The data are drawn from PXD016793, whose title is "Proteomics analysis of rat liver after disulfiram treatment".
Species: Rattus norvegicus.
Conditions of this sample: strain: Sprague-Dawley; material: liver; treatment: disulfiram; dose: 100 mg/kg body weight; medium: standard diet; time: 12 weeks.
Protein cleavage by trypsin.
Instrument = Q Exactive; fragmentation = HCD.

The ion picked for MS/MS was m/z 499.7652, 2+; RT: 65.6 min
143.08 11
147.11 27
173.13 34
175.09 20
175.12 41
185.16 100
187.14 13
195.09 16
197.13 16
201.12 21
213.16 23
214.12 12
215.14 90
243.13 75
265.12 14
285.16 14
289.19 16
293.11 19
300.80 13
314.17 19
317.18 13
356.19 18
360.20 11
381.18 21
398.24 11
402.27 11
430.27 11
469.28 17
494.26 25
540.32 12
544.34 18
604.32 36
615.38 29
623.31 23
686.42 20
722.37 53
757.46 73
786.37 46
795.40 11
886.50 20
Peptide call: VLYELSM[+15.9949]K
Confidence in the match: 99%
Close rivals: none close
Error: +0.4 ppm
Matched intensity: 32%
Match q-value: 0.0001
Measured neutral mass: 997.516 Da
Order taken from the database: V1-L2, S6-M7
Matched peaks: 185.16 [a2], 722.37 [y6-CH4SO], 786.37 [y6], 147.11 [y1], 494.26 [y4], 213.16 [b2], 623.31 [y5], 381.18 [y3], 317.18 [y3-CH4SO], 430.27 [y4-CH4SO]
Looks chimeric with: LEAAAAALAAK (2+), giving 243.13 [b2], 289.19 [y3], 314.17 [b3], 402.27 [y4], 544.34 [y6], 615.38 [y7], 686.42 [y8], 757.46 [y9], 886.50 [y10]